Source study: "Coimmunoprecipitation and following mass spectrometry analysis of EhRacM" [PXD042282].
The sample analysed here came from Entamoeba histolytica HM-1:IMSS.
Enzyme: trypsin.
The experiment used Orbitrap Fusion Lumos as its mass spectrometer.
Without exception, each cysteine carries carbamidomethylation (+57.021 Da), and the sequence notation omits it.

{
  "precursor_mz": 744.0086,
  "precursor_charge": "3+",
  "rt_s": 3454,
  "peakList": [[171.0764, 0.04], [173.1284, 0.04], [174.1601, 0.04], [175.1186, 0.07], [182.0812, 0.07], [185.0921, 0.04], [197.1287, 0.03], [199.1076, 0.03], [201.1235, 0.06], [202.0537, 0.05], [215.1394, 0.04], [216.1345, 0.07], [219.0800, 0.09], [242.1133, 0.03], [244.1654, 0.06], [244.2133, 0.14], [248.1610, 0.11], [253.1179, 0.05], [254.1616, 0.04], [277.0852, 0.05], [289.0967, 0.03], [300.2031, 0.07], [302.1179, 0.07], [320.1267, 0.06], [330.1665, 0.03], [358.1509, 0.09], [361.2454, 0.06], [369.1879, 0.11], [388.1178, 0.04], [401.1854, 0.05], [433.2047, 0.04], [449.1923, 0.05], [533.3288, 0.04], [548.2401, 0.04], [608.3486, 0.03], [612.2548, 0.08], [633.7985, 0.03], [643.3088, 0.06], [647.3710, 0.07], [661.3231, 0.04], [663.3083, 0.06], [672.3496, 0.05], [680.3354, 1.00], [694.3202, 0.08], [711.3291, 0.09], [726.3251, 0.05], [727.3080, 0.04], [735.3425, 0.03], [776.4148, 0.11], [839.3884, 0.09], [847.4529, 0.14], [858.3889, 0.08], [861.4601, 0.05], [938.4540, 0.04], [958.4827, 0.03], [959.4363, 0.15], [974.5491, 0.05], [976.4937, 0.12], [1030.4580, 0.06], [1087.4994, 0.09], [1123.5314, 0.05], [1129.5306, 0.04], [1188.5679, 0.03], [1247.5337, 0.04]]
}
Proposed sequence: AM[Oxidation]TVEITSEEM[Oxidation]EAENTALTK
Posterior probability: 0.99
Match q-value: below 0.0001
From protein: Filopodin, putative (EHI_080740, C4M9P2)
Organism: Entamoeba histolytica
Measured neutral mass: 2229.004 Da
Order not fixed by the main ion series: A1-M2, V4-E5, T7-E10, T16-A17, T19-K20
Ion assignments: 219.08: b2 | 248.16: y2 | 302.12: b3-H2O | 320.13: b3 | 330.17: int. TVE | 361.25: y3 | 401.19: b4-H2O | 533.33: y5 | 548.24: b5 | 643.31: b6-H2O | 647.37: y6 | 661.32: b6 | 776.41: y7 | 847.45: y8 | 958.48: y9-H2O | 976.49: y9 | 1123.53: y10 | 1188.57: y11-CH4SO